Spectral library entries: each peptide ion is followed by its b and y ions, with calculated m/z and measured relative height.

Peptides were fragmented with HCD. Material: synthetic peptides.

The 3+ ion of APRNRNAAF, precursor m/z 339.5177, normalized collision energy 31
166.086(0.514) y1
237.123(0.021) y2
298.175(0.224) b5 2+
346.677(0.236) y6 2+
355.196(1.000) b6 2+
390.715(0.513) b7 2+
426.233(0.114) b8 2+
439.241(0.022) b4
473.254(0.079) y8 2+
578.305(0.024) y5
692.347(0.124) y6
709.385(0.035) b6
780.422(0.066) b7

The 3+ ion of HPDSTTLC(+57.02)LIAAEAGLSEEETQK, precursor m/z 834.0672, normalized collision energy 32
147.113(0.086) y1
235.119(0.065) b2
376.219(0.206) y3
376.682(0.060) b7 2+
456.698(0.326) b8 2+
505.262(0.155) y4
513.240(0.523) b9 2+
569.782(0.569) b10 2+
605.300(0.385) b11 2+
634.304(0.202) y5
639.273(0.079) b6
640.819(0.168) b12 2+
752.357(0.323) b7
763.347(0.261) y6
850.379(0.553) y7
912.388(0.598) b8
963.463(0.233) y8
1020.484(0.824) y9
1025.472(1.000) b9
1091.521(0.430) y10
1138.556(0.281) b10
1209.593(0.160) b11
1220.564(0.263) y11
1280.630(0.103) b12
1291.601(0.173) y12
1362.638(0.243) y13

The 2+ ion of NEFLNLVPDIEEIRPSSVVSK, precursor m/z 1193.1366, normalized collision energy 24
244.093(0.052) b2
333.213(0.052) y3
391.161(0.128) b3
504.245(0.065) b4
618.288(0.071) b5
731.372(0.270) b6
830.441(0.350) b7
941.518(0.074) y17 2+
972.584(0.051) y9
998.060(0.034) y18 2+
1101.626(0.041) y10
1343.753(0.042) y12
1555.833(1.000) y14
1654.901(0.138) y15

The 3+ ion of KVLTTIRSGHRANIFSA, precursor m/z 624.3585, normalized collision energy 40
177.087(0.225) y2
228.171(0.102) b2
324.155(0.071) y3
664.863(0.074) y12 2+
715.387(0.109) y13 2+
717.918(0.083) b13 2+
765.910(0.318) y14 2+
778.421(0.113) y7
822.452(1.000) y15 2+
871.987(0.484) y16 2+
972.501(0.058) y9
1059.533(0.175) y10

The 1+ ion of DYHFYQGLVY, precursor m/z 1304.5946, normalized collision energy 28
416.156(0.790) b3
563.225(0.758) b4
579.314(0.039) y5
726.288(0.528) b5
742.377(0.056) y6
854.347(0.591) b6
911.368(0.554) b7
1024.452(1.000) b8
1026.504(0.171) y8
1123.521(0.990) b9
1189.568(0.047) y9

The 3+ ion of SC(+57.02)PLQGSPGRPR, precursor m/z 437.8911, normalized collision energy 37
175.119(0.175) y1
248.070(0.303) b2
272.172(0.231) y2
291.677(0.165) y5 2+
335.193(0.044) y6 2+
363.704(0.218) y7 2+
427.733(0.644) y8 2+
484.275(0.657) y9 2+
532.802(1.000) y10 2+
582.347(0.274) y5
669.379(0.075) y6
726.401(0.302) y7
854.459(0.212) y8
967.543(0.064) y9

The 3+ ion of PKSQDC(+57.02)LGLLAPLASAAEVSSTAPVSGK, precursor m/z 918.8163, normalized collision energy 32
147.113(0.046) y1
204.134(0.090) y2
226.155(0.099) b2
291.166(0.329) y3
313.187(0.014) b3
390.235(0.030) y4
441.246(0.031) b4
443.708(0.019) b8 2+
487.287(1.000) y5
500.250(0.056) b9 2+
556.273(0.077) b5
556.792(0.035) b10 2+
558.325(0.265) y6
592.311(0.052) b11 2+
640.837(0.069) b12 2+
659.372(0.132) y7
697.379(0.049) b13 2+
716.303(0.044) b6
732.898(0.053) b14 2+
746.404(0.235) y8
776.414(0.033) b15 2+
786.417(0.061) y17 2+
811.932(0.027) b16 2+
829.387(0.094) b7
833.436(0.571) y9
847.451(0.032) b17 2+
886.409(0.140) b8
911.972(0.033) b18 2+
932.505(0.260) y10
961.506(0.020) b19 2+
999.493(0.195) b9
1061.547(0.203) y11
1112.577(0.181) b10
1132.584(0.233) y12
1134.581(0.027) b23 2+
1183.614(0.471) b11
1203.622(0.082) y13
1290.654(0.121) y14
1361.691(0.088) y15
1393.751(0.029) b13
1464.788(0.025) b14
1474.775(0.020) y16
1571.828(0.069) y17
1642.865(0.015) y18